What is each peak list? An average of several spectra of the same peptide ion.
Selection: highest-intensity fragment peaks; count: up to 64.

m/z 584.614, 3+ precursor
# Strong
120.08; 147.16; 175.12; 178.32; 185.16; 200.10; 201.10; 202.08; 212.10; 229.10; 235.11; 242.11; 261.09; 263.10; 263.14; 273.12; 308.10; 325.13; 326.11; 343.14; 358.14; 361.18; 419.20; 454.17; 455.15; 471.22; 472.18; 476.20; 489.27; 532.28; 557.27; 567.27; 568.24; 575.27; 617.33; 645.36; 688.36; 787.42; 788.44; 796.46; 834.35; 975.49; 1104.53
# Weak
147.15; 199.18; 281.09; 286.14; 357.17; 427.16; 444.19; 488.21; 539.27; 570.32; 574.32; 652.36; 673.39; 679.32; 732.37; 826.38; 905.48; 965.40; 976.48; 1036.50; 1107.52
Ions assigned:
m/z 175.12: y1 +R
m/z 361.18: y3 +GE
m/z 476.20: y4 +D
m/z 575.27: y5 +V
m/z 688.36: y6 +L
m/z 787.42: y7 +V
m/z 975.49: y9 +GM
m/z 1104.53: y10 +E
m/z 263.10: b2 +DF
m/z 965.40: b9
m/z 235.11: a2
m/z 286.14: internal VEG
m/z 120.08: imm F
m/z 788.44: y7 iso1
m/z 976.48: y9 iso1
Hits: {"DFAQSVEGMVLVDGER": 0.99}
Mods: none
Monoisotopic mass: 1750.8196 Da
Matched intensity: 35%

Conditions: Species of origin: Escherichia coli. Acquired with HCD fragmentation.